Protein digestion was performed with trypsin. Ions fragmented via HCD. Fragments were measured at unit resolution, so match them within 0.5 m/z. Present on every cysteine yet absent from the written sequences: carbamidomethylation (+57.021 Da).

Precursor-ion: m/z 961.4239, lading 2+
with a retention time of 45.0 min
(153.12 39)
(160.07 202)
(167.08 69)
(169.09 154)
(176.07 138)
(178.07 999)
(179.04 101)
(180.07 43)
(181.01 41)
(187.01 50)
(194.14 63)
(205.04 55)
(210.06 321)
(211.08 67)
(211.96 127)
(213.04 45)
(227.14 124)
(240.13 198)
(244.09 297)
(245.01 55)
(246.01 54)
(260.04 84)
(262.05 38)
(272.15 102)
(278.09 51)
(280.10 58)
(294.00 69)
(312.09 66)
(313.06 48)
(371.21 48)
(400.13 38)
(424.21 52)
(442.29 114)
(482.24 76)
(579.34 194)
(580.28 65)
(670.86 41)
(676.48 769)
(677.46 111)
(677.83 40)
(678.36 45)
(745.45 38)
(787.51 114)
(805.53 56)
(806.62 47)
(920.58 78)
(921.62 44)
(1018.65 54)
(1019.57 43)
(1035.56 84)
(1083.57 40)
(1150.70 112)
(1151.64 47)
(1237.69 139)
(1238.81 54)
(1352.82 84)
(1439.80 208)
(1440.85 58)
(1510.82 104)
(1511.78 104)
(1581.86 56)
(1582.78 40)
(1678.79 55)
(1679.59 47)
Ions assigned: 227.14 [b2-NH3], 244.09 [b2], 272.15 [y2], 482.24 [y4], 579.34 [y5], 580.28 [y5 isotope], 676.48 [y6], 677.46 [y6 isotope], 787.51 [y7-H2O], 805.53 [y7], 920.58 [y8], 921.62 [y8 isotope], 1018.65 [y9-NH3], 1019.57 [y9-NH3 isotope], 1035.56 [y9], 1150.70 [y10], 1151.64 [y10 isotope], 1237.69 [y11], 1238.81 [y11 isotope], 1352.82 [y12], 1439.80 [y13], 1440.85 [y13 isotope], 1510.82 [y14], 1511.78 [y14 isotope], 1581.86 [y15], 1582.78 [y15 isotope], 1678.79 [y16]
Peptide call: DQPAASDSDDDEPPPLPR
Chance of being right: 0.99
Bonds covered: 14 of 17
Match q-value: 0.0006
Termini: one end was not made by the enzyme
Order taken from the database: D1-Q2, P15-L16, P17-R18